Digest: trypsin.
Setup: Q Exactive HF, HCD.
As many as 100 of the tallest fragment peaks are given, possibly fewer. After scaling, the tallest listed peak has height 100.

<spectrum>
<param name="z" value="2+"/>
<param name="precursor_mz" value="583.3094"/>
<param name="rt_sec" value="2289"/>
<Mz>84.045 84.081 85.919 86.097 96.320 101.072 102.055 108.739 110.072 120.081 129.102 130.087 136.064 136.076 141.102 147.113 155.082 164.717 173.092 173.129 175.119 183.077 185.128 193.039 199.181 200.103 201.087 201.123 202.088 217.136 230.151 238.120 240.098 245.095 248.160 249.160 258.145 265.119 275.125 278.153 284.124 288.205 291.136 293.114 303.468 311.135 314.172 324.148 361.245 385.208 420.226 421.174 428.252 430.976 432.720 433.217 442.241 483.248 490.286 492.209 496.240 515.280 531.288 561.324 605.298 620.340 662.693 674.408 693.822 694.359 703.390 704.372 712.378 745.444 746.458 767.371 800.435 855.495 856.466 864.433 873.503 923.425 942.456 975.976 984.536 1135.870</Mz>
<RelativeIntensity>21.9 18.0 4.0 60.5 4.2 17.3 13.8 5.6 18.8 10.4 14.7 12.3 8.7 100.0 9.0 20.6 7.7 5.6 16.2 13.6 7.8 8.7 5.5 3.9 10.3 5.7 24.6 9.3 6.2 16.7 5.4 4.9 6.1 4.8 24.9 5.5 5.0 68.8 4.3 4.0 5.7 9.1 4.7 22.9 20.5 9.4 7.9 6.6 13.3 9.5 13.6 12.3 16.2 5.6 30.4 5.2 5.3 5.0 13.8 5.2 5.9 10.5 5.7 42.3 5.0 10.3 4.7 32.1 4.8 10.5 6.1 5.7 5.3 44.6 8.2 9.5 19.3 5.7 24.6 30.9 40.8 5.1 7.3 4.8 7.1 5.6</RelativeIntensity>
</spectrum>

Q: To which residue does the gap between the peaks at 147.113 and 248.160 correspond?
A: Observed difference: 101.047. Matching residue: threonine (T). Residue mass: 101.048.

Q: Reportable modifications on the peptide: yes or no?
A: No, none to report.

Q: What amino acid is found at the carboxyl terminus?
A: Lysine, K.

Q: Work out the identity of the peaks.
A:
  147.113 y1 +K
  248.160 y2 +T
  361.245 y3 +I
  490.286 y4 +E
  561.324 y5 +A
  674.408 y6 +I
  745.444 y7 +A
  873.503 y8 +Q
  293.114 b2 +YE
  421.174 b3 +Q
  492.209 b4 +A
  605.298 b5 +I
  129.102 y1-H2O
  130.087 y1-NH3
  230.151 y2-H2O
  855.495 y8-H2O
  428.252 y8-H2O^2
  984.536 y9-H2O
  265.119 a2
  173.092 internal AE-CO
  183.077 internal AE-H2O
  185.128 internal AI
  200.103 internal QA
  201.087 internal AE
  314.172 internal IAE
  385.208 internal AIAE
  84.045 Imm-E-H2O
  84.081 Imm-K-NH3
  86.097 Imm-L/I
  101.072 Imm-Q
  102.055 Imm-E
  136.076 Imm-Y
  202.088 internal AE iso1

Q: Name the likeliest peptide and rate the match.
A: YEQAIAEITK
Posterior probability: 99%

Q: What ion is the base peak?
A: m/z 136.076 is due to Imm-Y, that is, the immonium ion of tyrosine.

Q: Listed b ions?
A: b2, b3, b4 and b5.

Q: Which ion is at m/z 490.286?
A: m/z 490.286 = y4; the last 4 residues (EITK), charge 1+.